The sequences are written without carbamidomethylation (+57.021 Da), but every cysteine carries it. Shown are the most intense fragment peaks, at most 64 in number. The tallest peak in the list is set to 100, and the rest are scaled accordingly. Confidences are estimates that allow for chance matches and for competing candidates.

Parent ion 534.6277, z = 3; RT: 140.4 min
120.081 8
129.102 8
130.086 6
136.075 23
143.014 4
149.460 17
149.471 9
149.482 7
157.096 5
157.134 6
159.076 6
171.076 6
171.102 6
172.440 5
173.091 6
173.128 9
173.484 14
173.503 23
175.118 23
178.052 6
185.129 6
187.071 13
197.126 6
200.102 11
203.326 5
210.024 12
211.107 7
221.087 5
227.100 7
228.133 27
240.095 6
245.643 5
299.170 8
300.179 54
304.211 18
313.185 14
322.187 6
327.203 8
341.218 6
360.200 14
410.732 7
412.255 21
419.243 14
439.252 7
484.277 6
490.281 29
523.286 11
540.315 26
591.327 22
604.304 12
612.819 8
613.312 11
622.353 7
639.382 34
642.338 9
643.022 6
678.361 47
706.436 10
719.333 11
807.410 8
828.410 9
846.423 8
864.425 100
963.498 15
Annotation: {"129.102": "internal VG-CO", "157.096": "internal VG", "157.134": "internal IA-CO", "159.076": "internal GE-CO", "173.091": "internal TA", "175.118": "y1", "185.129": "internal IA", "187.071": "internal GE", "200.102": "internal AQ", "211.107": "b2-NH3", "228.133": "b2", "245.643": "y4++", "299.170": "internal AQV", "313.185": "internal QIA", "327.203": "internal QVV", "341.218": "b3", "412.255": "b4", "419.243": "y3", "490.281": "y4", "523.286": "b5-NH3", "540.315": "b5", "591.327": "y5", "622.353": "b6-NH3", "639.382": "b6", "678.361": "y6", "807.410": "y7", "864.425": "y8", "963.498": "y9"}
Sequence: VQIAQVVGESTAMLR 0.99
Formula: C68H120N20O22S
Mass error: +0.4 ppm
Matched intensity: 57%
Cleavages seen: 12 of 14
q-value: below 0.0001
Protein: 7-methylguanosine phosphate-specific 5'-nucleotidase (Nt5c3b, Q3UFY7)
Protein's organism: Mus musculus
Neutral mass: 1600.861 Da

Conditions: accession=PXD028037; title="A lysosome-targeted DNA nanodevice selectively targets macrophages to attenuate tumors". The origin of the sample is Mus musculus. The proteins were cleaved with trypsin. Measured on Orbitrap Fusion Lumos (HCD).